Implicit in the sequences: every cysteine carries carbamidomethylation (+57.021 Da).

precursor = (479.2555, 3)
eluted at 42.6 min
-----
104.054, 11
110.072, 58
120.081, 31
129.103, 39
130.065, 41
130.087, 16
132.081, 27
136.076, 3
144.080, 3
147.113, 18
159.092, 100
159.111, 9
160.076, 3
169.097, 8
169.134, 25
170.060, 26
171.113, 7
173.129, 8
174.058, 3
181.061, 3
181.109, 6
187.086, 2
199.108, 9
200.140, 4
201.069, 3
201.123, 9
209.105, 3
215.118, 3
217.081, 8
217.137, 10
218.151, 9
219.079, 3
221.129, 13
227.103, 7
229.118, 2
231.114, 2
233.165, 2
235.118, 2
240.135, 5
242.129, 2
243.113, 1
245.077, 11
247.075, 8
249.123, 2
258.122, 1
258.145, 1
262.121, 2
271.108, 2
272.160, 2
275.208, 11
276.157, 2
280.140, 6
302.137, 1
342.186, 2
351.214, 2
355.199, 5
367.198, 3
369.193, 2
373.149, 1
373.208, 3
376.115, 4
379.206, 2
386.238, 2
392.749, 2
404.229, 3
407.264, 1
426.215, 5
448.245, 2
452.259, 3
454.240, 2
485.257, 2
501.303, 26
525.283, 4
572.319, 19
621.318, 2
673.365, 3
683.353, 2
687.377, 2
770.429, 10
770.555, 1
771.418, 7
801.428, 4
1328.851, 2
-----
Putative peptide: WTVAAHPTPAWAK
Estimated confidence: confident, 99%
Modified residues: none | Calculated monoisotopic mass: 1434.7408 Da | Intensity explained: 44% | Bonds covered: 8 of 12 | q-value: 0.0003 | From protein: Aminopeptidase (TPE_0456, S5ZK53) | Precursor neutral mass: 1434.745 Da
Fragment assignments: 147.113 y1; 218.151 y2; 404.229 y3; 572.319 y5; 673.365 y6; 770.429 y7; 454.240 y8^2; 525.283 y10^2; 129.103 y1-H2O; 130.087 y1-NH3; 200.140 y2-H2O; 201.123 y2-NH3; 369.193 b3-H2O; 272.160 internal TVA; 280.140 internal AAH; 367.198 internal PTPA; 379.206 internal VAAH; 426.215 internal PAWA; 110.072 H immonium; 159.092 W immonium

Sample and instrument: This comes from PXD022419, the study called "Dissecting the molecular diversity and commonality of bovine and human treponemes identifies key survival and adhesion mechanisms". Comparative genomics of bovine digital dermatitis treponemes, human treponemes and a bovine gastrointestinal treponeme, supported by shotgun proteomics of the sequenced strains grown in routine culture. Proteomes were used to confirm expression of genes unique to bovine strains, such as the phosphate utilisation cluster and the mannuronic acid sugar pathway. Recorded for this sample: organism: Treponema pedis; material: cell pellet. Digestion: trypsin. The instrument was Q Exactive.